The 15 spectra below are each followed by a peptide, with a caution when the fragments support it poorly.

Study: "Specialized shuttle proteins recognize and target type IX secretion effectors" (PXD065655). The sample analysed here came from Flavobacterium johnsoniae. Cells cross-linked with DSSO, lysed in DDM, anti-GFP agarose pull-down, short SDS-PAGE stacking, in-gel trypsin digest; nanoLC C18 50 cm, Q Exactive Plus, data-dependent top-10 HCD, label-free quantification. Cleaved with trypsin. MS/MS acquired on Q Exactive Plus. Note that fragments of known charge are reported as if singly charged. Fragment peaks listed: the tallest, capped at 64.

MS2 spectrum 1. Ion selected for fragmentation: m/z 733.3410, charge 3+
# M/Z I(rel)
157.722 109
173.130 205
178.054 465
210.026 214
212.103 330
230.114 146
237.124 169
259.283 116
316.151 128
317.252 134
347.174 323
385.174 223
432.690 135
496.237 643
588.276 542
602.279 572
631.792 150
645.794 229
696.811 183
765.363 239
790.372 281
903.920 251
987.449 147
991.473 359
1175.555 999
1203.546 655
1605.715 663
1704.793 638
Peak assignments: 212.103 = b3-H2O | 230.114 = b3 | 316.151 = int. TVD | 496.237 = y8++ | 602.279 = y10++ | 645.794 = y11++ | 765.363 = y6 | 991.473 = y8 | 1203.546 = y10 | 1605.715 = y14 | 1704.793 = y15
Sequence: AGTYTVDVTSPS[Formyl]PENC[Carbamidomethyl]TSRK
P(correct): 20%
Runners-up: AGTYTVDVTS[Formyl]PSPENC[Carbamidomethyl]TSRK [10%]; AGTYTVDVT[Formyl]SPSPENC[Carbamidomethyl]TSRK [5%]

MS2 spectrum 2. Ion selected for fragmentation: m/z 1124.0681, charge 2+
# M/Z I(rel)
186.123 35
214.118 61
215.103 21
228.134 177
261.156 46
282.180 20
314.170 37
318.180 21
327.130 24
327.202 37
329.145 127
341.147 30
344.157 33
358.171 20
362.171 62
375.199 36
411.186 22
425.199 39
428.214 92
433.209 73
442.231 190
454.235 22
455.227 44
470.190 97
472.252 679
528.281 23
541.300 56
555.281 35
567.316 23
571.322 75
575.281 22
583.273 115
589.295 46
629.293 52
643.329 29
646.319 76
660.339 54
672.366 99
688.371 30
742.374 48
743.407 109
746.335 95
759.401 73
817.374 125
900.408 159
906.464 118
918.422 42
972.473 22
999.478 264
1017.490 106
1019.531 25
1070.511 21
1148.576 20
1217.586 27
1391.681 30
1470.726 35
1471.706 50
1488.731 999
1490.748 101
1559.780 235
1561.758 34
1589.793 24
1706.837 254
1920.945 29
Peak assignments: 186.123 = int. NV-CO | 214.118 = int. NV | 215.103 = int. VD | 228.134 = b2 | 261.156 = y2 | 314.170 = int. VDV | 318.180 = int. VFA | 327.202 = b3 | 329.145 = int. NVD | 341.147 = int. PGE[Carbamidomethyl] | 358.171 = y3-NH3 | 362.171 = int. DVF | 375.199 = y3 | 425.199 = b4-NH3 | 428.214 = int. NVDV | 433.209 = int. DVFA | 442.231 = b4 | 455.227 = y4-NH3 | 470.190 = int. PGE[Carbamidomethyl]E | 472.252 = y4 | 541.300 = b5 | 571.322 = y5 | 583.273 = int. PGE[Carbamidomethyl]EI | 672.366 = y6 | 688.371 = b6 | 742.374 = b7-NH3 | 743.407 = y7 | 746.335 = int. PGE[Carbamidomethyl]EIY | 759.401 = b7 | 906.464 = y8 | 1148.576 = y10 | 1391.681 = y12 | 1470.726 = y13-H2O | 1471.706 = y13-NH3 | 1488.731 = y13 | 1559.780 = y14 | 1706.837 = y15 | 1920.945 = y17
Sequence: INVDVFAPGE[Carbamidomethyl]EIYATVPNNK
P(correct): 60%
Runners-up: INVDVFAPGEE[Carbamidomethyl]IYATVPNNK [15%]

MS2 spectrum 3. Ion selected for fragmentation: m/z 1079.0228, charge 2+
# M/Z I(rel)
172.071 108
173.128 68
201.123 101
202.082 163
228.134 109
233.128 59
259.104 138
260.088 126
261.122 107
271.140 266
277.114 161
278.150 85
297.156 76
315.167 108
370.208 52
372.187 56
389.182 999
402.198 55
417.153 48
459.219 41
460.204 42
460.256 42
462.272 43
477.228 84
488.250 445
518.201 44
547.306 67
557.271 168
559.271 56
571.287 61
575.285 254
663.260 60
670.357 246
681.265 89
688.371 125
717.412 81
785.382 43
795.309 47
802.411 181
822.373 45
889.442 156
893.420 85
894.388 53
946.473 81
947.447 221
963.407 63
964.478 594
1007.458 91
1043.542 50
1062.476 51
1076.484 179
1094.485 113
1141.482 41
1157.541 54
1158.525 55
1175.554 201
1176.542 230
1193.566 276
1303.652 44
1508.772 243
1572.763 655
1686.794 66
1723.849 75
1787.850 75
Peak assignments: 172.071 = b2 | 271.140 = b3 | 370.208 = b4 | 547.306 = y5 | 717.412 = y7 | 1043.542 = y9 | 1303.652 = y11 | 1572.763 = y14 | 1686.794 = y15 | 1723.849 = y16-CH4SO | 1787.850 = y16
Sequence: GNVVTNPGDLM[Oxidation]YYGIDATIK
P(correct): 80%
Runners-up: none close

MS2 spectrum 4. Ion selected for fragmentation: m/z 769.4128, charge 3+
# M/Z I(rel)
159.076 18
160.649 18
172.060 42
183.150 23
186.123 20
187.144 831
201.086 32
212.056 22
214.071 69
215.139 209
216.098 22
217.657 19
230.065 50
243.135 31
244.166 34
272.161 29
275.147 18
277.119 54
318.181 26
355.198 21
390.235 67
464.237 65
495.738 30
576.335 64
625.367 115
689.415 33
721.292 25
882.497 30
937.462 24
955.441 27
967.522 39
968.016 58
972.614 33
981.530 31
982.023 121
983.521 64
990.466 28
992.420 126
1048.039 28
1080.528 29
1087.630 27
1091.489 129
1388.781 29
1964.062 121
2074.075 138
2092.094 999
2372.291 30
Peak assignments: 159.076 = int. GT | 187.144 = a2 | 215.139 = b2 | 216.098 = int. GTG | 244.166 = a3 | 272.161 = b3 | 277.119 = int. FE | 355.198 = b4-H2O | 390.235 = y3 | 576.335 = y5 | 689.415 = y6 | 967.522 = y17++ | 968.016 = y17++ isotope | 972.614 = y9 | 992.420 = b9 | 1087.630 = y10 | 1091.489 = b10 | 2074.075 = y19-H2O | 2092.094 = y19
Sequence: TLGTGD[Carbamidomethyl]FENVKDGLLISVKDK
P(correct): 30%
Runners-up: TLGTGDFE[Carbamidomethyl]NVKDGLLISVKDK [30%]; TLGTGDFENVK[Carbamidomethyl]DGLLISVKDK [10%]

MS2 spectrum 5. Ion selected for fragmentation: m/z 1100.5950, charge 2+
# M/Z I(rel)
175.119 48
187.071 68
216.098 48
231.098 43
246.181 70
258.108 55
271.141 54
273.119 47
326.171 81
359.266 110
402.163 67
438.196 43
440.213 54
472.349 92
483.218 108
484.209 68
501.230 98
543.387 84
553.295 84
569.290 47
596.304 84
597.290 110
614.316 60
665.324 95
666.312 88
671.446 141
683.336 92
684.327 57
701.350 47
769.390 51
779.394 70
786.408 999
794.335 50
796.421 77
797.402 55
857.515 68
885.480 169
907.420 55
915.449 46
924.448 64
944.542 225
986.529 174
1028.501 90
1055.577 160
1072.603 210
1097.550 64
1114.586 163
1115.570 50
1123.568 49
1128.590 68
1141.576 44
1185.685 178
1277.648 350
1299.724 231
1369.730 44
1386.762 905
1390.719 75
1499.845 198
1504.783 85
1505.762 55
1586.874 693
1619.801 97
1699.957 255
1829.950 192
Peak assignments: 187.071 = int. AD | 216.098 = int. NT | 231.098 = int. TE | 246.181 = y2 | 271.141 = b3 | 273.119 = int. GNT | 359.266 = y3 | 402.163 = int. GNTE | 472.349 = y4 | 483.218 = b5-H2O | 484.209 = b5-NH3 | 501.230 = b5 | 543.387 = y5 | 596.304 = b6-H2O | 597.290 = b6-NH3 | 614.316 = b6 | 671.446 = y6 | 683.336 = b7-H2O | 684.327 = b7-NH3 | 701.350 = b7 | 796.421 = b8-H2O | 797.402 = b8-NH3 | 857.515 = y8 | 944.542 = y9 | 1055.577 = y10-NH3 | 1072.603 = y10 | 1128.590 = b11 | 1185.685 = y11 | 1299.724 = y12 | 1369.730 = y13-NH3 | 1386.762 = y13 | 1499.845 = y14 | 1586.874 = y15 | 1699.957 = y16
Sequence: VGNTELSISNLQSADQALLVK
P(correct): 75%
Runners-up: none close

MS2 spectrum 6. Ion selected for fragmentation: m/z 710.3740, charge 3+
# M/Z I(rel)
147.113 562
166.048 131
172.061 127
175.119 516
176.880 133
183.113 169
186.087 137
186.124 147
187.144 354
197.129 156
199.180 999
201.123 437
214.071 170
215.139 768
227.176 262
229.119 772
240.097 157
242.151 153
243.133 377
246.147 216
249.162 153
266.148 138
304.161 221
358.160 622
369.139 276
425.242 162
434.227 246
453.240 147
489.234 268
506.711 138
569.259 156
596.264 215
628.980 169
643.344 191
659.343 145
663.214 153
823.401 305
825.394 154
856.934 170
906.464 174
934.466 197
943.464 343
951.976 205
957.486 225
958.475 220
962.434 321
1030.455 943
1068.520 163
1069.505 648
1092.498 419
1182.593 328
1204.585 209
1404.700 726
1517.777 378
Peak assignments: 147.113 = y1 | 186.124 = y2-H2O | 199.180 = a2 | 227.176 = b2 | 659.343 = y11++ | 906.464 = b15++ | 943.464 = y16-NH3++ | 951.976 = y16++ | 1204.585 = y10 | 1404.700 = y12 | 1517.777 = y13
Sequence: IIQQEISLIEKE[Carbamidomethyl]NSENGK
P(correct): 10%
Runners-up: IIQQEISLIEKENSE[Carbamidomethyl]NGK [10%]; IIQQEISLIE[Carbamidomethyl]KENSENGK [10%]; IIQQEISLIEK[Carbamidomethyl]ENSENGK [5%]

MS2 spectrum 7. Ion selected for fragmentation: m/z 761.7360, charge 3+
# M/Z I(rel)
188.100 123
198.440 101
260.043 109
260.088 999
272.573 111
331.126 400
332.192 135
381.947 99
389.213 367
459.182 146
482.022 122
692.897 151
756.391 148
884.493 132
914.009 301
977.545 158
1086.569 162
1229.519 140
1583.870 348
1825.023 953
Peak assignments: 260.088 = b3 | 331.126 = b4 | 332.192 = y3 | 459.182 = b5 | 692.897 = y12++ | 884.493 = y16++ | 1086.569 = y10 | 1583.870 = y14 | 1825.023 = y17
Sequence: SGDAQGALAQLK[Carbamidomethyl]DAENLIVNAK
P(correct): 30%
Runners-up: none close

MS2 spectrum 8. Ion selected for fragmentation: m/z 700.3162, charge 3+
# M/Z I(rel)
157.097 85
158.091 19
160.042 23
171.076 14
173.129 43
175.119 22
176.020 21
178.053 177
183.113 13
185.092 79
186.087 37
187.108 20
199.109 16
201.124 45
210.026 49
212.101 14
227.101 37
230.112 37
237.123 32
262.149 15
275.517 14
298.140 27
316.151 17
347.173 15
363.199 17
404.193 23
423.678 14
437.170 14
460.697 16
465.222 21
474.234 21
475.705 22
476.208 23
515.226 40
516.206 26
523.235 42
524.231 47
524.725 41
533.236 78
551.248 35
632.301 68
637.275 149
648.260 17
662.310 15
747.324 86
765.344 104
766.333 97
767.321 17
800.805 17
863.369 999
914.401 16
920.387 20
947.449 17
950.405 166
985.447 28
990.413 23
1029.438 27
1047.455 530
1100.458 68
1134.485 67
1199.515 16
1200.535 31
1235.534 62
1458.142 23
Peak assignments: 157.097 = int. SP-CO | 158.091 = a2 | 173.129 = int. TV-CO | 175.119 = y1 | 183.113 = int. TV-H2O | 185.092 = int. SP | 186.087 = b2 | 199.109 = int. PE-CO | 201.124 = int. TV | 227.101 = int. PE | 262.149 = y2 | 298.140 = int. TVD-H2O | 316.151 = int. TVD | 363.199 = y3 | 423.678 = y7-NH3++ | 475.705 = y8++ | 476.208 = y8++ isotope | 515.226 = y9-H2O++ | 523.235 = y4 | 524.231 = y9++ | 533.236 = b5-H2O | 551.248 = b5 | 632.301 = b6-H2O | 637.275 = y5 | 747.324 = b7-H2O | 765.344 = b7 | 766.333 = y14-NH3++ | 863.369 = y7 | 947.449 = b9-H2O | 950.405 = y8 | 1029.438 = y9-H2O | 1047.455 = y9 | 1134.485 = y10 | 1235.534 = y11
Sequence: [Carbamidomethyl]-AGTYTVDVTSPSPENC[Carbamidomethyl]TSR
P(correct): 40%
Runners-up: none close

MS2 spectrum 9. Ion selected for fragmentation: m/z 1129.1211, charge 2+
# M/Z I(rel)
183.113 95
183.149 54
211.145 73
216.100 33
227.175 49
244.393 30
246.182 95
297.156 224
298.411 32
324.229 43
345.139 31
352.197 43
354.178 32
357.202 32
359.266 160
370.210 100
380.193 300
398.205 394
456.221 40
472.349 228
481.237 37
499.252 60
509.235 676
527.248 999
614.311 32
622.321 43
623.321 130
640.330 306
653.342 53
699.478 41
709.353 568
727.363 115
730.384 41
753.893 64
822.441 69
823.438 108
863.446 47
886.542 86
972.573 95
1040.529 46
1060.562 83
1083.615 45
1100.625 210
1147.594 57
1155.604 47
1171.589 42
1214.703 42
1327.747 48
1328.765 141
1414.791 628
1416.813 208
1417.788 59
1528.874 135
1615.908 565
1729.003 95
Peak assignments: 246.182 = y2 | 359.266 = y3 | 472.349 = y4 | 699.478 = y6 | 972.573 = y9 | 1100.625 = y10 | 1327.747 = y12 | 1414.791 = y13
Sequence: VGTTELQ[Deamidated]ISNLQSADQVLLVK
P(correct): 50%
Runners-up: VGTTELQISNLQSADQVLLVK at M+1 [30%]; VGTTELQISN[Deamidated]LQSADQVLLVK [10%]

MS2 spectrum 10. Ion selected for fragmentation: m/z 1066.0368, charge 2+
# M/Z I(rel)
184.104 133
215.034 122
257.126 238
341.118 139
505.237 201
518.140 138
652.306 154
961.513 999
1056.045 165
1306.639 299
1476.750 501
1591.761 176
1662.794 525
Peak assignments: 257.126 = b3 | 505.237 = y4 | 652.306 = y5 | 961.513 = y8 | 1306.639 = y11 | 1476.750 = y13 | 1591.761 = y14 | 1662.794 = y15
Sequence: GAQLVADGLETDPIVFTS[Formyl]NR
P(correct): 20%
Runners-up: GAQLVADGLETDPIVFT[Formyl]SNR [20%]

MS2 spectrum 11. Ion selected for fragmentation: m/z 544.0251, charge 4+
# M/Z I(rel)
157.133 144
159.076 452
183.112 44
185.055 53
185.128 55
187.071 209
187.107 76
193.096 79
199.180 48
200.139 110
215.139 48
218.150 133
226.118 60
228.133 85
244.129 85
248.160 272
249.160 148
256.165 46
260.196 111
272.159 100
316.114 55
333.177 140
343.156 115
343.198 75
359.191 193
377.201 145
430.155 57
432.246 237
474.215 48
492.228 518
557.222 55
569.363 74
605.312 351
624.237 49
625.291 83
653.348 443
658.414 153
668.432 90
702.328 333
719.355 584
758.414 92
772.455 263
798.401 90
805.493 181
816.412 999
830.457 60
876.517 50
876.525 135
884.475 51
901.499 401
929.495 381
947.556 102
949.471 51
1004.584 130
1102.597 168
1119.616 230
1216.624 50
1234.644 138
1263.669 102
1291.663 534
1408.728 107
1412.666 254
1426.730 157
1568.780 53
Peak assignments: 200.139 = int. NI-CO | 226.118 = b2-H2O | 228.133 = int. NI | 244.129 = b2 | 248.160 = y2 | 343.198 = b3 | 359.191 = y3-H2O | 377.201 = y3 | 474.215 = y4-H2O | 492.228 = y4 | 569.363 = b5 | 605.312 = y5 | 668.432 = b6 | 702.328 = y6-NH3 | 719.355 = y6 | 805.493 = b7 | 876.525 = b8 | 947.556 = b9 | 1004.584 = b10 | 1102.597 = b11-NH3 | 1119.616 = b11 | 1216.624 = b12-H2O | 1234.644 = b12 | 1263.669 = a13 | 1291.663 = b13 | 1568.780 = b15
Sequence: KDVLIVHAAGN[Deamidated]DGYNIDETK
P(correct): 98%
Runners-up: none close

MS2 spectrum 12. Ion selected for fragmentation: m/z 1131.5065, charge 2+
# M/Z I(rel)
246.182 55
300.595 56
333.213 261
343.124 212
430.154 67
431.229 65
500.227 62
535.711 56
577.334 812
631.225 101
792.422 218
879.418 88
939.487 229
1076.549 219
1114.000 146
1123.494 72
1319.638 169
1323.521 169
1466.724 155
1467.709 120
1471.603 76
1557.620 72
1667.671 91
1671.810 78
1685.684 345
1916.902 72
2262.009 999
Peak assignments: 246.182 = y2 | 333.213 = y3 | 343.124 = b4-H2O | 430.154 = b5-H2O | 431.229 = int. PFSV | 500.227 = int. QHFS | 577.334 = y5 | 631.225 = b8-H2O | 792.422 = y7 | 879.418 = y15++ | 939.487 = y8 | 1076.549 = y9 | 1319.638 = y11 | 1323.521 = b13 | 1466.724 = y12 | 1557.620 = b15 | 1667.671 = b16-H2O | 1685.684 = b16 | 2262.009 = prec
Sequence: [Formyl]-TSSGSGSGFFDQHFSQPFSVK
P(correct): 40%
Runners-up: TS[Formyl]SGSGSGFFDQHFSQPFSVK [15%]; TSS[Formyl]GSGSGFFDQHFSQPFSVK [15%]; T[Formyl]SSGSGSGFFDQHFSQPFSVK [15%]

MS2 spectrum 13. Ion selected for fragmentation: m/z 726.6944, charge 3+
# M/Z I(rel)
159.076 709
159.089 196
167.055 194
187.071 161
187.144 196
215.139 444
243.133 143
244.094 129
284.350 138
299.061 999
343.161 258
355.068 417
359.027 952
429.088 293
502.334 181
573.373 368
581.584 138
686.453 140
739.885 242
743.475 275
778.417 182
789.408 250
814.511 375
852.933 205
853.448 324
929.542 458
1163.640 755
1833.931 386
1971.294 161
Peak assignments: 159.076 = b2 | 187.071 = int. EG | 244.094 = int. DAG | 343.161 = int. GAVD | 502.334 = y4 | 573.373 = y5 | 686.453 = y6 | 739.885 = y14++ | 743.475 = y7 | 789.408 = y15++ | 814.511 = y8 | 853.448 = y17++ | 929.542 = y9 | 1163.640 = y11
Sequence: GTNAEGAVDQ[Deamidated]ASFDAGIANIKK
P(correct): 90%
Runners-up: none close

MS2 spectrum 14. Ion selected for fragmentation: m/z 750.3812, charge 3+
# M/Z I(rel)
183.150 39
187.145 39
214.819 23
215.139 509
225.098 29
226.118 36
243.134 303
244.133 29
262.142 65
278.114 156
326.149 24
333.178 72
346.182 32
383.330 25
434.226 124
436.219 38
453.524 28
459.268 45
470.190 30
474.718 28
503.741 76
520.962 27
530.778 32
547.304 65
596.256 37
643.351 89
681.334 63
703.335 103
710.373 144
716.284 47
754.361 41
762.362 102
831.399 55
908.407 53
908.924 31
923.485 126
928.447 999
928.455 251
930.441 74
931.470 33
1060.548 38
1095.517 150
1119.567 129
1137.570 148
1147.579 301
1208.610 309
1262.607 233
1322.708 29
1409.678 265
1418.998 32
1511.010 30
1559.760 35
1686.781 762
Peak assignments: nothing assigned
Sequence: unknown

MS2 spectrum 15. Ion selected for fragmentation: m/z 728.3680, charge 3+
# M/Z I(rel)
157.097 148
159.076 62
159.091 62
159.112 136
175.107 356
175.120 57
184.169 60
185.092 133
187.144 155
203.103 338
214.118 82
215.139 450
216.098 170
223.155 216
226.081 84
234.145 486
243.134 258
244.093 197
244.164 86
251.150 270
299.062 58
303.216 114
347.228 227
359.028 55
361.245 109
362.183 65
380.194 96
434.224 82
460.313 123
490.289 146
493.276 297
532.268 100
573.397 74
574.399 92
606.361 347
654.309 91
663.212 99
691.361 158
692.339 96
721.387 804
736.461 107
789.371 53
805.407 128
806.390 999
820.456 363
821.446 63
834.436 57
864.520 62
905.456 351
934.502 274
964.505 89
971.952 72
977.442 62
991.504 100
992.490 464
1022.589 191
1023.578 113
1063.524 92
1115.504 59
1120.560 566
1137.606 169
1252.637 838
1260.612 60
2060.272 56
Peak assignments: 159.076 = int. AS | 187.144 = int. TI-CO | 214.118 = int. VN | 215.139 = int. TI | 216.098 = int. GAS | 223.155 = a2 | 226.081 = int. NE-H2O | 243.134 = int. IE | 244.093 = int. NE | 251.150 = b2 | 361.245 = y3 | 362.183 = b3-H2O | 380.194 = b3 | 490.289 = y4 | 493.276 = b4 | 532.268 = b9++ | 606.361 = b5 | 691.361 = y6 | 721.387 = b6 | 789.371 = y15++ | 806.390 = y7 | 820.456 = b7 | 905.456 = y8 | 934.502 = b8 | 992.490 = y9 | 1120.560 = b10 | 1260.612 = b12-H2O
Sequence: HIELIDVNEGASVN[Deamidated]SNETIK
P(correct): 85%
Runners-up: HIELIDVNEGASVNSN[Deamidated]ETIK [10%]